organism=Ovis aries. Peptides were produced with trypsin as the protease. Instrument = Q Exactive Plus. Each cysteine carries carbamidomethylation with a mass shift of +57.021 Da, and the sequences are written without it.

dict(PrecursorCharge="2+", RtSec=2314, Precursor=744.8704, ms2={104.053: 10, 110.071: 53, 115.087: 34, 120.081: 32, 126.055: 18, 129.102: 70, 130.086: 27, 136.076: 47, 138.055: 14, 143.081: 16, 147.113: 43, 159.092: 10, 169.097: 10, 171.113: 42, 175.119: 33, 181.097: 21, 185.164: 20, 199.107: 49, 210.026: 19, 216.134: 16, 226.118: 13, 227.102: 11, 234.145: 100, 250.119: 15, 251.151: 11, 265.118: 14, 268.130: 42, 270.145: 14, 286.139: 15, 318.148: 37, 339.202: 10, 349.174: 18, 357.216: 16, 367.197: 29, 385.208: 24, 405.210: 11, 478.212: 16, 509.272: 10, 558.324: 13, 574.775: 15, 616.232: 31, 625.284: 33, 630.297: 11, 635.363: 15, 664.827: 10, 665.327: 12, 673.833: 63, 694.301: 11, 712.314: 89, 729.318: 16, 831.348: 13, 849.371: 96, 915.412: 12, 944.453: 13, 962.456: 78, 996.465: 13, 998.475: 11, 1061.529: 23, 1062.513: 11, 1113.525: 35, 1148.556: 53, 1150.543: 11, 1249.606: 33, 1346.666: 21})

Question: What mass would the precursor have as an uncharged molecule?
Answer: The calculation (m/z − 1.00728) × 2 returns 1487.726 Da.

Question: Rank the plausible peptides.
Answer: AAPTSVLHSFEDSK (99%)

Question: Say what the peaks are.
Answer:
y1: 147.113
y2: 234.145
y3: 349.174
y4: 478.212
y5: 625.284
y6: 712.314
y7: 849.371
y8: 962.456
y9: 1061.529
y10: 1148.556
y11: 1249.606
y12: 1346.666
y12(2+): 673.833
b2: 143.081
y1-H2O: 129.102
y1-NH3: 130.086
y2-H2O: 216.134
y6-H2O: 694.301
y8-H2O: 944.453
y12-H2O(2+): 664.827
y12-NH3(2+): 665.327
b6-H2O: 509.272
a2: 115.087
internal-AP: 169.097
internal-PT-CO: 171.113
internal-PT-H2O: 181.097
internal-PT: 199.107
internal-LH: 251.151
internal-PTS-H2O: 268.130
internal-APT: 270.145
internal-PTS: 286.139
internal-PTSV: 385.208
H immonium: 110.071
F immonium: 120.081

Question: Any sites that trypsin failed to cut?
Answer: No, none.

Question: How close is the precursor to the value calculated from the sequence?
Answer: From the calculated m/z, 744.8701, an error of +0.4 ppm follows.